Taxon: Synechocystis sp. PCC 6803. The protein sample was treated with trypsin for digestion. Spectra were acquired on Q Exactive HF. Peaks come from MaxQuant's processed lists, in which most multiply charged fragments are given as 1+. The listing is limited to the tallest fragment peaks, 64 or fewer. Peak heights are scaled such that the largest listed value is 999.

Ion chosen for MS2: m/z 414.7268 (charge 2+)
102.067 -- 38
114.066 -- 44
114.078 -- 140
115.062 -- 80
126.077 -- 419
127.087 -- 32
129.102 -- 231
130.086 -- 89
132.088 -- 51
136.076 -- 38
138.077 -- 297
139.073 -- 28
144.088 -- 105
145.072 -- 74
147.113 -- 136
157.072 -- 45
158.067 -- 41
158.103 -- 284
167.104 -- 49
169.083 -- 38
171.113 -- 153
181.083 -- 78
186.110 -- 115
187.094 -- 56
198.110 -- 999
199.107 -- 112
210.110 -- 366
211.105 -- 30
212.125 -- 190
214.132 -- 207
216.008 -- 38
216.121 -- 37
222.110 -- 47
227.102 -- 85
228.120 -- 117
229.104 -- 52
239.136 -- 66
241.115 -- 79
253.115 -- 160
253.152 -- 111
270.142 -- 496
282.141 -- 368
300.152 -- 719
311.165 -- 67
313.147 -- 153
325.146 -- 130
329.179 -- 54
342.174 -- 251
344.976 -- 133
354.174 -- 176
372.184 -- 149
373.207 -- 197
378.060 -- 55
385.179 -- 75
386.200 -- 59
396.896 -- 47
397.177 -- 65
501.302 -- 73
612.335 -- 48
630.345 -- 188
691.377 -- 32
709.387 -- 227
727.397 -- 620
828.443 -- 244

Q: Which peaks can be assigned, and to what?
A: [(147.113, "y1"), (373.207, "y3"), (501.302, "y4"), (630.345, "y5"), (727.397, "y6"), (199.107, "b2"), (129.102, "y1-H2O"), (130.086, "y1-NH3"), (612.335, "y5-H2O"), (709.387, "y6-H2O"), (171.113, "a2"), (300.152, "a3"), (828.443, "precursor")]

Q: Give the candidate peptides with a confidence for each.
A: TPEKPEK (98%)

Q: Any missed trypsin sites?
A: None were missed.

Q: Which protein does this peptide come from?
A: Small ribosomal subunit protein bS6 (rpsF, P73636), residues 96 to 102.

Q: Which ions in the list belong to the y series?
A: y1, y3, y4, y5 and y6.